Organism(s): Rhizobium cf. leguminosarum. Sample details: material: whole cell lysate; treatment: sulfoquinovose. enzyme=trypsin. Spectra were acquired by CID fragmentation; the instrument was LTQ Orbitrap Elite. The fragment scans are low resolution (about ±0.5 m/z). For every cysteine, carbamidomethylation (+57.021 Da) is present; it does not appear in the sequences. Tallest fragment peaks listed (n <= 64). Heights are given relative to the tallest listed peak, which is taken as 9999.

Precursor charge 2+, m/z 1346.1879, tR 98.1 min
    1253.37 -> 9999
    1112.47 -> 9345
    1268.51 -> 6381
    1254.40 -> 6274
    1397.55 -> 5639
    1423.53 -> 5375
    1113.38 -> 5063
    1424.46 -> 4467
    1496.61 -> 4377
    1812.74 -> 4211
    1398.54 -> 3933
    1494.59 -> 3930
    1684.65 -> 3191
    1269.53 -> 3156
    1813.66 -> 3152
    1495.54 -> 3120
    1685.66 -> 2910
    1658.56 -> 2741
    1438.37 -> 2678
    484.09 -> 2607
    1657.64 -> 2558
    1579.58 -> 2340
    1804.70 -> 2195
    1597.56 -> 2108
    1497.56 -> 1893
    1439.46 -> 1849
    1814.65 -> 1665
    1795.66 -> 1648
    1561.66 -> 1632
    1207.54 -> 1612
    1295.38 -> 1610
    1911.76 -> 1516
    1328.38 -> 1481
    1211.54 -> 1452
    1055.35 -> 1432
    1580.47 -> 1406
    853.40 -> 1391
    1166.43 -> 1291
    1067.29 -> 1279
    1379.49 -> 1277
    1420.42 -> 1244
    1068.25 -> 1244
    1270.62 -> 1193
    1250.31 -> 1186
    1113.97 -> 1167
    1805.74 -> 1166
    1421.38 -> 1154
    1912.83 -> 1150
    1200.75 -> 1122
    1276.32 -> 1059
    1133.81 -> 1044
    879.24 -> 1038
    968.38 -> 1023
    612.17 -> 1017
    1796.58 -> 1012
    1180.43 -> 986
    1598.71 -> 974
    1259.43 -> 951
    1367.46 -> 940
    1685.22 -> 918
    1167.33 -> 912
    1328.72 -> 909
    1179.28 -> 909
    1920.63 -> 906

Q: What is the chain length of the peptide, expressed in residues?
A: Peptide length = 25 residues.

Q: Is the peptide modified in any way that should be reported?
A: No modification to report.

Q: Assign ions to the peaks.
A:
1112.47 → y(10)
1268.51 → y(12)
1397.55 → y(13)
1423.53 → b(13)
1113.38 → y(10) 13C
1424.46 → b(13) 13C
1496.61 → y(14)
1812.74 → y(17)
1398.54 → y(13) 13C
1684.65 → y(16)
1269.53 → y(12) 13C
1813.66 → y(17) 13C
484.09 → y(4)
1579.58 → b(15)
1597.56 → y(15)
1497.56 → y(14) 13C
1561.66 → b(15)-H2O
1911.76 → y(18)
1211.54 → y(11)
1055.35 → y(9)
1580.47 → b(15) 13C
853.40 → y(7)
1912.83 → y(18) 13C
879.24 → b(8)
968.38 → y(8)
612.17 → y(5)
1598.71 → y(15) 13C

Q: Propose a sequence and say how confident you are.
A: YDFGPVTVQSTVEGVGSDQLQPLVR
Chance of being right: 99%
Next best: -

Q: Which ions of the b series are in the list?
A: b8, b13 and b15.